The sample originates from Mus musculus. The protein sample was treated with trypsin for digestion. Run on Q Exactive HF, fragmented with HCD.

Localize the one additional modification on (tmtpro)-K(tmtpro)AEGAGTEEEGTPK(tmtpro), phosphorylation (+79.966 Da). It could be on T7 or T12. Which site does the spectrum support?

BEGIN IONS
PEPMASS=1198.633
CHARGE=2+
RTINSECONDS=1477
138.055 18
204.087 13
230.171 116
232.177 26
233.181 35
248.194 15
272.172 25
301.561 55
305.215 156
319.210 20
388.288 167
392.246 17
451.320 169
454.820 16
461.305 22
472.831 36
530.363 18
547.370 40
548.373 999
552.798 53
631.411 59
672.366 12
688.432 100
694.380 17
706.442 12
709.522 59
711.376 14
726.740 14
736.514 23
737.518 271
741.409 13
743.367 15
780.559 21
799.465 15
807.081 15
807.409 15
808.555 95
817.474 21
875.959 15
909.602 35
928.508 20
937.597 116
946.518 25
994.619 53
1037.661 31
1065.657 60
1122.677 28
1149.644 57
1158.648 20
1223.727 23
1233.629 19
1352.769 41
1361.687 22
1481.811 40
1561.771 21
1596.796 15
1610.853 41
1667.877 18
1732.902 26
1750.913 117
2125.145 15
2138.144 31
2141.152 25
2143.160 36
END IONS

b8 at 1352.769, b9 at 1481.811 and b10 at 1610.853 can be explained by T12 but not by T7. T12 carries the modification: (tmtpro)-K(tmtpro)AEGAGTEEEGT(ph)PK(tmtpro).

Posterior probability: 99%
Fragment matches: {"y1": 451.32, "y2": 548.37, "b1": 737.52, "b2": 808.56, "b3": 937.60, "b4": 994.62, "b5": 1065.66, "b6": 1122.68, "b7": 1223.73, "b8": 1352.77, "b9": 1481.81, "b9++": 741.41, "b10": 1610.85, "b11": 1667.88, "y2-H2O": 530.36, "y3-H3PO4": 631.41, "y3-H2O": 711.38, "y4-H3PO4": 688.43, "y5-H3PO4": 817.47, "y6-H3PO4": 946.52, "y9-H3PO4": 1233.63, "y11-H3PO4": 1361.69, "y13-H3PO4": 1561.77, "b12-H3PO4": 1750.91, "b12-H3PO4++": 875.96, "a1": 709.52, "a2": 780.56, "a3": 909.60, "a5": 1037.66, "p-H3PO4++": 1149.64, "cleaved tag": 305.22}